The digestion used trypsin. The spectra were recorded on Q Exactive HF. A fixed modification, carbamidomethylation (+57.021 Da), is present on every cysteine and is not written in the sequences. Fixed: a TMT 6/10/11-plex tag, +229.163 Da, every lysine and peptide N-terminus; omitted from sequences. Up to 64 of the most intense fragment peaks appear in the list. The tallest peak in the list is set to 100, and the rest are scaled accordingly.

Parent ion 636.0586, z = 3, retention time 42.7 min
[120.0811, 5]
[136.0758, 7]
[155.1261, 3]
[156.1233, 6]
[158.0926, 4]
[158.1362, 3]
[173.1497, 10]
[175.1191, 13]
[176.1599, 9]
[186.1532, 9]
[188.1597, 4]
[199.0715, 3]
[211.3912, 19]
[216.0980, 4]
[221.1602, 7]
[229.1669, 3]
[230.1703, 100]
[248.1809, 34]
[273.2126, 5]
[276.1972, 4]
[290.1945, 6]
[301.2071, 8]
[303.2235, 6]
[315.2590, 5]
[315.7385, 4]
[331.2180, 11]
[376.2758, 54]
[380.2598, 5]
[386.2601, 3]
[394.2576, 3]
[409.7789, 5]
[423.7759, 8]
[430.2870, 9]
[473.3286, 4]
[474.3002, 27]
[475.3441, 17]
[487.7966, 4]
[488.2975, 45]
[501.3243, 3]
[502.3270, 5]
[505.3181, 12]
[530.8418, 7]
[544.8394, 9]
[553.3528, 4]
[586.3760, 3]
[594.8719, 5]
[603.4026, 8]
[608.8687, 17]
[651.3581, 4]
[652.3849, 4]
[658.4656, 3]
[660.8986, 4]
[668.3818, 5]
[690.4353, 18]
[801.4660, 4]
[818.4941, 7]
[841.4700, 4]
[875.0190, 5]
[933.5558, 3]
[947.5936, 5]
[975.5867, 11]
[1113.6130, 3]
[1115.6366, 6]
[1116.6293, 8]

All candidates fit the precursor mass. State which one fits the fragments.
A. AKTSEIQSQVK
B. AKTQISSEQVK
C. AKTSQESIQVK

Candidate A. The b and y ions that match come to 14 for A, 7 for B and 9 for C.

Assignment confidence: confident, 99%
Interpreted peaks:
376.28  y1
475.34  y2
603.40  y3
690.44  y4
818.49  y5
301.21  b1
658.47  b2
380.26  b3 2+
423.78  b4 2+
975.59  b5
488.30  b5 2+
544.84  b6 2+
608.87  b7 2+
652.38  b8 2+
586.38  y3-NH3
801.47  y5-NH3
273.21  a1
947.59  a5
230.17  tag ion